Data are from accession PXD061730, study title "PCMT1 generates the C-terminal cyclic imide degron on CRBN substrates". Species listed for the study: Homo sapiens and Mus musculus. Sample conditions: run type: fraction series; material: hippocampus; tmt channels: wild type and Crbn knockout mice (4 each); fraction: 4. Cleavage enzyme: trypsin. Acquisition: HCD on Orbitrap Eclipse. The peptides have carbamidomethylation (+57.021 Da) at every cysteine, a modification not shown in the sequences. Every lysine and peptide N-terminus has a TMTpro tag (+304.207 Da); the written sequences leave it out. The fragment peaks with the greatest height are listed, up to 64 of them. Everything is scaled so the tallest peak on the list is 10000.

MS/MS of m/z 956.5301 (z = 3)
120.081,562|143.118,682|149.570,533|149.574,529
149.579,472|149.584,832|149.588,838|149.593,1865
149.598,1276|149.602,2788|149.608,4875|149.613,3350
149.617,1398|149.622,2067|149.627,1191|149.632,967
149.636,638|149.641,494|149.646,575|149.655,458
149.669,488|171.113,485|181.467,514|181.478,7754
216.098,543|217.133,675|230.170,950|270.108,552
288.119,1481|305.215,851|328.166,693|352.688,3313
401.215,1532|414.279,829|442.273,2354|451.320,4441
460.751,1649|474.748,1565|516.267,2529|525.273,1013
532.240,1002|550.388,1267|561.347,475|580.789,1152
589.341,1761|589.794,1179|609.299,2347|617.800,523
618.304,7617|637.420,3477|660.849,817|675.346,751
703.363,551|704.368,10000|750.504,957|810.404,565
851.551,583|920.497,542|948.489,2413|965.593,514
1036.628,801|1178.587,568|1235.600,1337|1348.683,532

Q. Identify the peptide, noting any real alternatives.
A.
  HFDPFTEGIVDGIVANTLSVK | almost certain, 99%

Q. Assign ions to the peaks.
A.
m/z 120.081: imm F
m/z 143.118: internal GI-CO
m/z 171.113: internal GI
m/z 216.098: internal NT
m/z 270.108: internal TEG-H2O
m/z 288.119: internal TEG
m/z 305.215: cleaved tag
m/z 352.688: b3++
m/z 401.215: b4++
m/z 414.279: a1+
m/z 442.273: b1+
m/z 451.320: y1+
m/z 474.748: b5++
m/z 516.267: b6-H2O++
m/z 525.273: b6++
m/z 532.240: internal PFTEG
m/z 550.388: y2+
m/z 561.347: a2+
m/z 580.789: b7-H2O++
m/z 589.341: b2+
m/z 589.794: b7++
m/z 609.299: b8-H2O++
m/z 618.304: b8++
m/z 637.420: y3+
m/z 704.368: b3+
m/z 750.504: y4+
m/z 810.404: b12++
m/z 851.551: y5+
m/z 920.497: a5+
m/z 948.489: b5+
m/z 965.593: y6+
m/z 1036.628: y7+
m/z 1178.587: b7+
m/z 1235.600: b8+
m/z 1348.683: b9+

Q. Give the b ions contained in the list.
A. b1, b2, b3, b4, b5, b6, b7, b8, b9 and b12.

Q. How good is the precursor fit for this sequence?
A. Taking 956.5315 as the calculated m/z, the error equals -1.4 ppm.